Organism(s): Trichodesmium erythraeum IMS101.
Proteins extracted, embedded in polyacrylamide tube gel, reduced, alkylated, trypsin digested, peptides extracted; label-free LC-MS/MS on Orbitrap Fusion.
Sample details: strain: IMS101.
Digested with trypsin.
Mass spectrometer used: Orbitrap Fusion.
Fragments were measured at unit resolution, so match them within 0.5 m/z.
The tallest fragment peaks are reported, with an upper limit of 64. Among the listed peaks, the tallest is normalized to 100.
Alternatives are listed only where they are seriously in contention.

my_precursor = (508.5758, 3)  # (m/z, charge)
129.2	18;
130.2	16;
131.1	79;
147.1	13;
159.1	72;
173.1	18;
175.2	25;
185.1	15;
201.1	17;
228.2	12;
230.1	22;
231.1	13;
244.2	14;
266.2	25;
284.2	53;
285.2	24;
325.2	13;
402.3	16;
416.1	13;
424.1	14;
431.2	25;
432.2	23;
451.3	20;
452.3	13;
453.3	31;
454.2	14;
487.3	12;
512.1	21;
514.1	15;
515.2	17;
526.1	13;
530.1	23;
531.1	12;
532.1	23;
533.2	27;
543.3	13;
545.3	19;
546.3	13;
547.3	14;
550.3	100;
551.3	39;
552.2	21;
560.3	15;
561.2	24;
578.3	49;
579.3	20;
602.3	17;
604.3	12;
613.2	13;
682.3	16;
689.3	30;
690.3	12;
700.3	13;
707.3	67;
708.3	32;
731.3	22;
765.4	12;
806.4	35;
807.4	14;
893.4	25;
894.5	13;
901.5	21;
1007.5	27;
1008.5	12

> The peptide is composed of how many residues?
It has 14 residues.

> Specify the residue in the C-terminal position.
Lysine, i.e. K.

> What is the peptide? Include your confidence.
SATGAENSVEFFHK
Estimated confidence: secure

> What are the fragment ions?
a2 131.1 | y1 147.1 | b2 159.1 | y2-H2O 266.2 | y2 284.2 | y3 431.2 | b11++ 547.3 | y4-NH3 561.2 | y4 578.3 | y4 isotope 579.3 | y10++ 604.3 | b7-H2O 613.2 | b13++ 689.3 | b8-H2O 700.3 | y5 707.3 | y5 isotope 708.3 | y6 806.4 | y6 isotope 807.4 | y7 893.4 | y7 isotope 894.5 | y8 1007.5 | y8 isotope 1008.5

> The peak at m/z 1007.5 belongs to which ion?
Ion: y8. m/z: 1007.5. Corresponds to the last 8 residues (NSVEFFHK), charge 1+.

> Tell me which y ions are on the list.
y1, y2, y3, y4, y5, y6, y7, y8 and y10.